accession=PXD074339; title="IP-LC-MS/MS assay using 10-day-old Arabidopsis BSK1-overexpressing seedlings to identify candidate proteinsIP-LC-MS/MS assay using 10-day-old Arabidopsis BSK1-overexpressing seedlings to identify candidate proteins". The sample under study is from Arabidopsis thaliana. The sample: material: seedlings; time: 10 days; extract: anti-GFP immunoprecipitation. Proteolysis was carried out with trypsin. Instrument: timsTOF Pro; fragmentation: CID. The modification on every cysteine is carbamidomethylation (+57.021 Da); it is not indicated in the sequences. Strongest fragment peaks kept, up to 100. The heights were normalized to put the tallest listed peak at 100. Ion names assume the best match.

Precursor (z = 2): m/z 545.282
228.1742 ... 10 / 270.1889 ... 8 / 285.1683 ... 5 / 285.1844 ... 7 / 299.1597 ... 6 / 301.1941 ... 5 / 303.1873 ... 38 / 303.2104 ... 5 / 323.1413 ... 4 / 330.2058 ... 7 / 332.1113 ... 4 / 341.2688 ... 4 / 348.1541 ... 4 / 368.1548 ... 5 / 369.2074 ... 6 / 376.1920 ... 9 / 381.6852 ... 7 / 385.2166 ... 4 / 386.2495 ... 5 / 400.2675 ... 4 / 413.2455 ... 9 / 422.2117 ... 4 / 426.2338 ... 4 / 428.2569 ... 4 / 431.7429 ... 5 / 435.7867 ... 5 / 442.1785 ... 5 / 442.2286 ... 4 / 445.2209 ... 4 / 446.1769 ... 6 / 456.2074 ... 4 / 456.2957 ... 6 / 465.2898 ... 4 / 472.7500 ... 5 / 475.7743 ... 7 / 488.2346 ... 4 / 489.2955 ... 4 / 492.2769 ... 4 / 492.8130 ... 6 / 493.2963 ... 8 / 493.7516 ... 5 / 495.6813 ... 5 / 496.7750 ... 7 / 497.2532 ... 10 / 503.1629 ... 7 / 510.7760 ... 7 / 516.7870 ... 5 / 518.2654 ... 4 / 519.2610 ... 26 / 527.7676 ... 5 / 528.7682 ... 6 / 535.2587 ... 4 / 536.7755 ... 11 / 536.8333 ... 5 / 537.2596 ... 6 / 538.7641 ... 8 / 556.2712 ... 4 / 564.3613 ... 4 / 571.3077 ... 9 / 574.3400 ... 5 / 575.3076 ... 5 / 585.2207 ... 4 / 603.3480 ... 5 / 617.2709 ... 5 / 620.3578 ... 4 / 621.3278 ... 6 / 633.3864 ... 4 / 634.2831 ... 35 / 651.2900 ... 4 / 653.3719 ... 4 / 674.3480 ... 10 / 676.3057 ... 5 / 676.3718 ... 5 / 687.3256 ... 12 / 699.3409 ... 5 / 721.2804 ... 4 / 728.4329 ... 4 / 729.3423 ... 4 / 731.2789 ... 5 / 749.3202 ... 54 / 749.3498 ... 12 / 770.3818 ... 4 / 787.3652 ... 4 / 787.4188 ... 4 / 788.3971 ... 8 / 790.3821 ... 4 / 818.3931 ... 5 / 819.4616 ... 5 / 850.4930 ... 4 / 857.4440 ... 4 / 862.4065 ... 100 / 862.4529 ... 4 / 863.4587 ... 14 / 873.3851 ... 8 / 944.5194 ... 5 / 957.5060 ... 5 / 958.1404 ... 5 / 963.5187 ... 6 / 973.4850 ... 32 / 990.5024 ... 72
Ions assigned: b2+ at 228.17, y2+ at 303.19, b4+ at 456.30, y4+ at 519.26, precursor-NH3++ at 536.78, y5-NH3+ at 617.27, y5+ at 634.28, y6+ at 749.32, y7+ at 862.41, y8-NH3+ at 973.49, y8+ at 990.50
Rank 1: VKLDDTDQR
Confidence: 99%
Modifications: none
Chemical formula: C44H76N14O18
Share of listed intensity explained: 44%
Bonds covered: 6 of 8
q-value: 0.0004
Precursor neutral mass: 1088.549 Da